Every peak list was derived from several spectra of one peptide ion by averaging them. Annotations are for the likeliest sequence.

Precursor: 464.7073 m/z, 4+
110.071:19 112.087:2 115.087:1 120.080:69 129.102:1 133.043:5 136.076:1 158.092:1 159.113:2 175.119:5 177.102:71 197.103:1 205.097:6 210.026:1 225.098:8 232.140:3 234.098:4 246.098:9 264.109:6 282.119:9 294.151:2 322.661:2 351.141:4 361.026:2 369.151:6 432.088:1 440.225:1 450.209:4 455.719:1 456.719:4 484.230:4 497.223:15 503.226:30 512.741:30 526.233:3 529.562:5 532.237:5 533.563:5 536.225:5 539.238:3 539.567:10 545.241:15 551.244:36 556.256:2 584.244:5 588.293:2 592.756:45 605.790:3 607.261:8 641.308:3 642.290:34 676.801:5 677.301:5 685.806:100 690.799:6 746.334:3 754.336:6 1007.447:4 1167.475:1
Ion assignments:
110.071: H immonium
112.087: R-NH3 immonium
120.080: F immonium
133.043: C(cam) immonium
158.092: y1-NH3
175.119: y1
177.102: a2
197.103: int. SH-CO
205.097: b2
225.098: int. SH
232.140: y2
264.109: int. GSH-H2O
282.119: int. GSH
369.151: int. GSHS
455.719: y8++
484.230: y9++
503.226: y14+++
512.741: y10++
532.237: y15+++
536.225: y5
551.244: y16+++
584.244: y11-NH3++
592.756: y11++
607.261: y6
642.290: y12++
676.801: y13-H2O++
677.301: y13-H2O++ isotope
685.806: y13++
746.334: y7-NH3
754.336: y14++
1007.447: y10-NH3
1167.475: y11-NH3
Candidate: GFGSHSVC(cam)GGFRAGSC(cam)GR (99%)
Modifications: carbamidomethylation on C8 and carbamidomethylation on C16
Chemical formula: C75H114N28O24S2
Calculated monoisotopic mass: 1854.8002 Da
Explained intensity: 83%
Stretches of unproven order: G1-F2, F11-R12, G14-C16

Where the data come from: The specimen is from Homo sapiens. These are HCD spectra.